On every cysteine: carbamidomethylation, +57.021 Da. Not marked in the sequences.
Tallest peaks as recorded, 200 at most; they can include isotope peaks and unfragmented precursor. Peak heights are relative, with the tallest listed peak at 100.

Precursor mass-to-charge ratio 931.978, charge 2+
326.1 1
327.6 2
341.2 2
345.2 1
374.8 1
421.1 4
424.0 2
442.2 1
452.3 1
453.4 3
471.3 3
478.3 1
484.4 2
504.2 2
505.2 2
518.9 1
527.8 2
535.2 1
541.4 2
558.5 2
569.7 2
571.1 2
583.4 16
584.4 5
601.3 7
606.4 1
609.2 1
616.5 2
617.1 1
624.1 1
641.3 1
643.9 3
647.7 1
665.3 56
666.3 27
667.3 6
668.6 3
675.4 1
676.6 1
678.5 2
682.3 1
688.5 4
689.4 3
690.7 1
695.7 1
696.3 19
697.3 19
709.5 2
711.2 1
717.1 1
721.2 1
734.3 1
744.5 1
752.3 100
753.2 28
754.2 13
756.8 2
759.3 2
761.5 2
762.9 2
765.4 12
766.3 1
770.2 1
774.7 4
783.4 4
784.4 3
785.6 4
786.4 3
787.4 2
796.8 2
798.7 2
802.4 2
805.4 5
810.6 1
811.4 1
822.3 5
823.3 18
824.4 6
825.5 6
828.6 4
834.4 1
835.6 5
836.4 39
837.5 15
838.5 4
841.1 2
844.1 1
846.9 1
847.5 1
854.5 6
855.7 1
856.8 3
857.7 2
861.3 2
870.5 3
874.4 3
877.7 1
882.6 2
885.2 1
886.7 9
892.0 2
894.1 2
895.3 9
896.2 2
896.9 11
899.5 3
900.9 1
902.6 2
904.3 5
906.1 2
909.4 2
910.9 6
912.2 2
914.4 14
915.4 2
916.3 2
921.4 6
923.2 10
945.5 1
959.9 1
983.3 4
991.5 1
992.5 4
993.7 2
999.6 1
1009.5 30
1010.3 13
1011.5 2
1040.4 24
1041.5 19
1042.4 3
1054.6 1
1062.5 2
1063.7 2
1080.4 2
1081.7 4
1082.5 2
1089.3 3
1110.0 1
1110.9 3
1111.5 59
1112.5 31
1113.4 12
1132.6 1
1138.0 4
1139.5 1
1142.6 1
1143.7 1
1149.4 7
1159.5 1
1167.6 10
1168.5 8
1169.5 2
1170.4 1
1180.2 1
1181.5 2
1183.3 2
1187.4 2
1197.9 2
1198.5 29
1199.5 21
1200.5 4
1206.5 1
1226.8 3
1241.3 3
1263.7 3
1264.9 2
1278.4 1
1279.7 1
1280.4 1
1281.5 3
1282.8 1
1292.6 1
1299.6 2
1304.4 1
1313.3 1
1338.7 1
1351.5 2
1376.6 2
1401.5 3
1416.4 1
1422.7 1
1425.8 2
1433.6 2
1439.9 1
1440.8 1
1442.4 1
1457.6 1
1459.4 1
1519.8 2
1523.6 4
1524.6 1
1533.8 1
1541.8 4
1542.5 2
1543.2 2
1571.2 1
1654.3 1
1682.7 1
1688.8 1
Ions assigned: 421.1 (y3 +VM(+15.99)R); 665.3 (y5 +PF); 752.3 (y6 +S); 823.3 (y7 +A); 1009.5 (y8 +W); 1167.6 (y10 +SA); 697.3 (y12 2+ +LL); 761.5 (y13 2+ +Q); 583.4 (b5); 696.3 (b6 +L); 783.4 (b7 +S); 854.5 (b8 +A); 1040.4 (b9 +W); 1111.5 (b10 +A); 1198.5 (b11 +S); 1541.8 (b14 +PFV); 805.4 (y7-H2O); 1062.5 (y9-H2O); 1149.4 (y10-H2O); 765.4 (b7-H2O); 836.4 (b8-H2O); 923.2 (precursor-H2O 2+); 666.3 (y5 13C); 753.2 (y6 13C); 766.3 (b7-H2O 13C); 824.4 (y7 13C); 837.5 (b8-H2O 13C); 1010.3 (y8 13C); 1041.5 (b9 13C); 1112.5 (b10 13C); 1168.5 (y10 13C); 1199.5 (b11 13C)
Proposed peptide: (+42.01)-AEVQLLSAWASPFVM(+15.99)R - almost certain, 99%
Modifications: acetylation on the N-terminus and oxidation on M15; Chemical formula: C85H131N21O24S; Intensity explained: 62%; Order not shown by the fragments: A1-V3, P12-F13, M15-R16

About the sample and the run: The sample was taken from Ceratopteris richardii. Sample conditions: run type: fraction series; material: frond extract; extract: native extract, size exclusion chromatography. The peptides result from digestion with trypsin. Instrument used: Orbitrap Fusion. MS2 resolution: low (0.5 m/z tolerance).